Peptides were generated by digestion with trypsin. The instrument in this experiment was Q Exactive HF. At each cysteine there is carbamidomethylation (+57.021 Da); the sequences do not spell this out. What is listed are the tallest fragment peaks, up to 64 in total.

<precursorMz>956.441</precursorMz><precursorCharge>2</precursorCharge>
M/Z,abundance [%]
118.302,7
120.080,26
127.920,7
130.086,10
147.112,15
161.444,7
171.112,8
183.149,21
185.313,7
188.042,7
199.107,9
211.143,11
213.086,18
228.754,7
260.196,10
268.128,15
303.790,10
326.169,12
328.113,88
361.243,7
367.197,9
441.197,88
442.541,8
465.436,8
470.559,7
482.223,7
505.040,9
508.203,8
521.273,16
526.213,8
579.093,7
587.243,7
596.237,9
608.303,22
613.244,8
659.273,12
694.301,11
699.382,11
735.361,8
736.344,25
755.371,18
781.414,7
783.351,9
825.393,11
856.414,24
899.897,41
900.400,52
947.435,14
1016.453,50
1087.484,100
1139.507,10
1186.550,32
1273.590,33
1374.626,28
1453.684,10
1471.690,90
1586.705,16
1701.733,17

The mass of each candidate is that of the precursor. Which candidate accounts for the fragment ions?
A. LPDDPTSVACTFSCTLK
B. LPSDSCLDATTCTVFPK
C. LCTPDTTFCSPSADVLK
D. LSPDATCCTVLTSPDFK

A (LPDDPTSVACTFSCTLK). Matches (b and y ions) = 21 for A, 4 for B, 4 for C and 2 for D.

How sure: 99%
Peak identities: 120.080 -> F immonium, 130.086 -> y1-17, 147.112 -> y1, 171.112 -> VA internal, 183.149 -> a2, 199.107 -> PT internal, 211.143 -> b2, 213.086 -> PD internal, 260.196 -> y2, 326.169 -> b3, 328.113 -> PDD internal, 361.243 -> y3, 441.197 -> b4, 521.273 -> y4, 526.213 -> PDDPT internal, 608.303 -> y5, 613.244 -> PDDPTS internal, 736.344 -> y13^2, 755.371 -> y6, 825.393 -> b8, 856.414 -> y7, 899.897 -> y16^2, 900.400 -> y16^2+i, 947.435 -> prec-18^2, 1016.453 -> y8, 1087.484 -> y9, 1139.507 -> b11-18, 1186.550 -> y10, 1273.590 -> y11, 1374.626 -> y12, 1453.684 -> y13-18, 1471.690 -> y13, 1586.705 -> y14, 1701.733 -> y15